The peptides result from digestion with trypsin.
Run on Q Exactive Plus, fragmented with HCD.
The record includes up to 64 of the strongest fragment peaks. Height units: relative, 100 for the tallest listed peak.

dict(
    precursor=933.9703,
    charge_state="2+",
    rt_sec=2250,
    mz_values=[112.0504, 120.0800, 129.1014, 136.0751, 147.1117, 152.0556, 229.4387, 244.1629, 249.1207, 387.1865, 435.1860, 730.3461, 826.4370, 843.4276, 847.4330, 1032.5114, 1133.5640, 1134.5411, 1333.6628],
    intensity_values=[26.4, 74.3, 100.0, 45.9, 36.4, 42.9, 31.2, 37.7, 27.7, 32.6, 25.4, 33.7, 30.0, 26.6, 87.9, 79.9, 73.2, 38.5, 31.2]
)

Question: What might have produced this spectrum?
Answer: FTGEVSLTGQPFVMEPK - very strong, 99%

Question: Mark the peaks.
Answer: 120.0800 (Imm-F), 129.1014 (y1-H2O), 147.1117 (y1), 244.1629 (y2), 249.1207 (b2), 387.1865 (int TGEV), 435.1860 (b4), 847.4330 (y7), 1032.5114 (y9), 1133.5640 (y10), 1333.6628 (y12)

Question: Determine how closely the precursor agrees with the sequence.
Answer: Calculated m/z: 933.9689; error: +1.5 ppm.